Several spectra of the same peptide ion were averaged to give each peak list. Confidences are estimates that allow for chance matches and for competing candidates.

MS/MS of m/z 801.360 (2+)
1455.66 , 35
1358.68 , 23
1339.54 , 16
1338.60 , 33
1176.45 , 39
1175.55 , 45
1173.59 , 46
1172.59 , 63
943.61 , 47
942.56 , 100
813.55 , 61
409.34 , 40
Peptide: ENWDDEFKEYVK [0.99]
PTMs: none
Cleavages seen: 6 of 11
Taxon: Plasmodium falciparum
Peak assignments:
m/z 409.34: y3
m/z 813.55: y6
m/z 942.56: y7
m/z 1172.59: y9
m/z 1358.68: y10
m/z 1455.66: b11
m/z 1175.55: b9-18
m/z 1338.60: b10-18
m/z 943.61: y7 iso1
m/z 1173.59: y9 iso1
m/z 1176.45: b9-18 iso1

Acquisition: organism=Plasmodium falciparum. The technique used to fragment the peptides was CID. Fragment tolerance: 0.5 m/z.